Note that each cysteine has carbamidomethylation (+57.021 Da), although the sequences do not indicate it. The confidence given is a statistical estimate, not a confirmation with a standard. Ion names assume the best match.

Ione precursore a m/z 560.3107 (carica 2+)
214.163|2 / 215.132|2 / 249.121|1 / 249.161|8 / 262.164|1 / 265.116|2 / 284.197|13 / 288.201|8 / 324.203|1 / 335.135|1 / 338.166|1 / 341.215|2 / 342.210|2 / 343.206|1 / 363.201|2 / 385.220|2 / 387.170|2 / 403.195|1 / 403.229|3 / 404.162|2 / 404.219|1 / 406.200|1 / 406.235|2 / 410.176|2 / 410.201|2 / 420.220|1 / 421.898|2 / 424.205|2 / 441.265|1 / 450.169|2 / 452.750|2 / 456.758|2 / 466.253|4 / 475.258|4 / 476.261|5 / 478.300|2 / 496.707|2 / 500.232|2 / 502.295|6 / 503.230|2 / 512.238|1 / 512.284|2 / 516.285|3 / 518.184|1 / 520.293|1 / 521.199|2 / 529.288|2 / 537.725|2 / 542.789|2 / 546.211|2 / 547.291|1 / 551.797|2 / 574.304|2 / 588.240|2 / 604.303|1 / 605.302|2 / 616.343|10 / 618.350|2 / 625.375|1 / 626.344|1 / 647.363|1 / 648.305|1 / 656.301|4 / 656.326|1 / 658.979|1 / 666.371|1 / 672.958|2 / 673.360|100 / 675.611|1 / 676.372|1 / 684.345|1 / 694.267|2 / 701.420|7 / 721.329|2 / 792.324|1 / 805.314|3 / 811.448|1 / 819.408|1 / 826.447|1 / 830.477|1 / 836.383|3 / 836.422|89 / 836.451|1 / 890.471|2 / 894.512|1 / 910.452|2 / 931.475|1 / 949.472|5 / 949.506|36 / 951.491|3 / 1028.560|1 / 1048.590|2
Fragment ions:
288.201 → y2
403.229 → y3
502.295 → y4
616.343 → y5
673.360 → y6
836.422 → y7
949.506 → y8
475.258 → y8^2+
1048.590 → y9
284.197 → b3
385.220 → y3-18
656.326 → y6-17
819.408 → y7-17
410.201 → y7-17^2+
466.253 → y8-18^2+
516.285 → y9-17^2+
551.797 → parent-17^2+
335.135 → int. YGN
Putative IDs:
1) AVLYGNVDLR, probability 99%
Chemical formula: C50H82N14O15
Bond coverage: 8 of 9
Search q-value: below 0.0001
Source protein: Secretion protein HlyD family protein (Amuc_1382, B2UKT3)
Protein positions: 33-42
Organism: Akkermansia muciniphila
Precursor neutral mass: 1118.607 Da

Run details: The sample was sourced from Akkermansia muciniphila ATCC BAA-835. Digestion of the proteins employed trypsin. For these measurements the instrument was timsTOF Pro.